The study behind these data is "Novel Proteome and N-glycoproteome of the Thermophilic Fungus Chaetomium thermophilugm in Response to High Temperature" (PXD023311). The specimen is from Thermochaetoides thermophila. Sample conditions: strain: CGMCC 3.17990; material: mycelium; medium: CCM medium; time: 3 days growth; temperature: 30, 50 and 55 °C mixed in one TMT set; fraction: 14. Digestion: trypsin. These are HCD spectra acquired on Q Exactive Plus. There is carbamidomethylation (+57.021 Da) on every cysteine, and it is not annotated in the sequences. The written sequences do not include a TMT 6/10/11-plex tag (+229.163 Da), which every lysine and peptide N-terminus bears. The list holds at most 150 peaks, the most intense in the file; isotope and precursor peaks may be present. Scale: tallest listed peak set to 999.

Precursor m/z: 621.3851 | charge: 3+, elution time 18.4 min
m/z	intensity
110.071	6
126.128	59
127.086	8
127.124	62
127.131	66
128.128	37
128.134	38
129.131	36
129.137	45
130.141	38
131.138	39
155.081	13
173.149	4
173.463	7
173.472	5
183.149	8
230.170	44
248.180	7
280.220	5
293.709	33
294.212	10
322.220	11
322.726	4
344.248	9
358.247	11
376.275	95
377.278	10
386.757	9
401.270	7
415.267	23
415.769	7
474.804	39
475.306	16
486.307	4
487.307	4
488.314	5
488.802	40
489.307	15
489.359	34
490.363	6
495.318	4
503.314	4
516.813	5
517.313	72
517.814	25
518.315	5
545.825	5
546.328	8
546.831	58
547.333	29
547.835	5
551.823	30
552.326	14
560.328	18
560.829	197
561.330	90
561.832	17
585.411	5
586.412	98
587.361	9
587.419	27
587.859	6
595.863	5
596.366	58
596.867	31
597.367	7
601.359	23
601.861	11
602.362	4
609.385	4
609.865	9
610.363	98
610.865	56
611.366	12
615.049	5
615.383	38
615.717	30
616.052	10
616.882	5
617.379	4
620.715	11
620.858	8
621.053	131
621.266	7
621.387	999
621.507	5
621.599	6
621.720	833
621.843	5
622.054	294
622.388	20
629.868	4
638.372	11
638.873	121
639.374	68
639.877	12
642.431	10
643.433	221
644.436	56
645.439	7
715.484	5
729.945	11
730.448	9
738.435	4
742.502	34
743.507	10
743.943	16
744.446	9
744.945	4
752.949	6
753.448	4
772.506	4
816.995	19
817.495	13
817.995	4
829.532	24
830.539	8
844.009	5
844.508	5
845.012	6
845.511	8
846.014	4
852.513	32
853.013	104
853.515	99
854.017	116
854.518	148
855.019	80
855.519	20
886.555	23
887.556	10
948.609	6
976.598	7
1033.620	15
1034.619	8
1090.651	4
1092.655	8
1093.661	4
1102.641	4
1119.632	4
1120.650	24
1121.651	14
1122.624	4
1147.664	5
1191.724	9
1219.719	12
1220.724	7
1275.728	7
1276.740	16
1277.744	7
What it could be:
1. KGAGGFGSVGPIK, confident
Monoisotopic mass: 1861.1394 Da
Error: -3.2 ppm
Explained intensity: 78%
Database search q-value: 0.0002
Source protein: ARF GTPase activator-like protein (CTHT_0038820, G0S3T9)
Protein positions: 360-372
Species: Chaetomium thermophilum
Measured neutral mass: 1861.133 Da
Assigned peaks: 126.128 is reporter ion; 127.086 is GP-CO internal; 127.124 is reporter ion; 127.131 is reporter ion; 128.128 is reporter ion; 128.134 is reporter ion; 129.131 is reporter ion; 129.137 is reporter ion; 130.141 is reporter ion; 131.138 is reporter ion; 155.081 is GP internal; 230.170 is cleaved tag; 293.709 is y3 2+; 294.212 is y3 2+ isotope; 322.220 is y4 2+; 322.726 is b2 2+; 358.247 is b3 2+; 376.275 is y1; 377.278 is y1 isotope; 386.757 is b4 2+; 415.267 is b5 2+; 415.769 is b5 2+ isotope; 488.802 is b6 2+; 489.307 is b6 2+ isotope; 489.359 is y2; 490.363 is y2 isotope; 517.313 is b7 2+; 517.814 is b7 2+ isotope; 518.315 is b7 2+ 2nd isotope; 545.825 is y9 2+; 551.823 is b8-H2O 2+; 552.326 is b8-H2O 2+ isotope; 560.829 is b8 2+; 561.330 is b8 2+ isotope; 561.832 is b8 2+ 2nd isotope; 586.412 is y3; 587.419 is y3 isotope; 601.359 is b9-H2O 2+; 601.861 is b9-H2O 2+ isotope; 602.362 is b9-H2O 2+ 2nd isotope; 610.363 is b9 2+; 610.865 is b9 2+ isotope; 611.366 is b9 2+ 2nd isotope; 615.383 is parent-H2O 3+; 615.717 is parent-H2O 3+ isotope; 616.052 is parent-H2O 3+ 2nd isotope; 621.387 is parent 3+; 621.720 is parent 3+ isotope; 622.054 is parent 3+ 2nd isotope; 622.388 is parent 3+ 3rd isotope; 629.868 is b10-H2O 2+; 638.372 is y12 2+; 638.873 is b10 2+; 639.374 is b10 2+ isotope; 639.877 is b10 2+ 2nd isotope; 643.433 is y4; 644.436 is y4 isotope; 645.439 is y4 2nd isotope; 715.484 is b3; 742.502 is y5; 743.507 is y5 isotope; 743.943 is b12 2+; 744.446 is b12 2+ isotope; 744.945 is b12 2+ 2nd isotope; 772.506 is b4; 829.532 is b5; 830.539 is b5 isotope; 886.555 is y7; 887.556 is y7 isotope; 976.598 is b6; 1033.620 is b7; 1034.619 is b7 isotope; 1090.651 is y9; 1092.655 is a8; 1093.661 is a8 isotope; 1102.641 is b8-H2O; 1120.650 is b8; 1121.651 is b8 isotope; 1147.664 is y10; 1191.724 is a9; 1219.719 is b9; 1220.724 is b9 isotope; 1275.728 is y12; 1276.740 is b10; 1277.744 is b10 isotope